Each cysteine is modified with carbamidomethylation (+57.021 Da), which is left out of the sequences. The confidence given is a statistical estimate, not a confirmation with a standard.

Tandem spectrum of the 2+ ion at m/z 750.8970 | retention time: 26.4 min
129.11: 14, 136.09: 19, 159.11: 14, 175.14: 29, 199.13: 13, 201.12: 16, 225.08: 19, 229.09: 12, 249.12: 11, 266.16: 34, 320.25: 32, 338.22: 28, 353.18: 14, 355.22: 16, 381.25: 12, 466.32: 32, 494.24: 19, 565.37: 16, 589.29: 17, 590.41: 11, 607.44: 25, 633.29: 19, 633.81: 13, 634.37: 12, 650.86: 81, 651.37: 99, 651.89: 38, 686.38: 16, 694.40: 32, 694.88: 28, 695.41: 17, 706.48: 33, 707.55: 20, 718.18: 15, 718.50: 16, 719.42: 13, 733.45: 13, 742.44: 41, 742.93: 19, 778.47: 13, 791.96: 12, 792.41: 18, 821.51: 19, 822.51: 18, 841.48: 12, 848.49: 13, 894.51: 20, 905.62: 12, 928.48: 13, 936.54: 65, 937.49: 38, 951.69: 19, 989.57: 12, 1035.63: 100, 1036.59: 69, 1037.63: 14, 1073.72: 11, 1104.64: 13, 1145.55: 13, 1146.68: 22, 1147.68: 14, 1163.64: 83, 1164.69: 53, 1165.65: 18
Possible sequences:
1. ISHQVDDVLGYVR - 99%
Precursor mass error: +4.1 ppm
Organism: Nitrosopumilus maritimus
Order not shown by the fragments: G10-V12
Fragment matches:
175.14: y1
494.24: y4
607.44: y5
706.48: y6
821.51: y7
936.54: y8
1035.63: y9
1163.64: y10
650.86: y11^2
694.40: y12^2
201.12: b2
338.22: b3
466.32: b4
565.37: b5
894.51: b8
1146.68: y10-NH3
320.25: b3-H2O
778.47: b7-NH3
989.57: b9-H2O
136.09: immonium Y
937.49: y8 M+1
1036.59: y9 M+1
1147.68: y10-NH3 M+1
1164.69: y10 M+1

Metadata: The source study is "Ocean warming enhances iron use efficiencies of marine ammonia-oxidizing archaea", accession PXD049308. The sample was taken from Nitrosopumilus maritimus SCM1. Sample details: strain: SCM1; material: whole cells; medium: trace metal clean medium with 1 mM ammonia. The proteins had been digested by trypsin. MS instrument: Orbitrap Fusion. Low-resolution MS/MS; allow 0.5 m/z on fragment masses.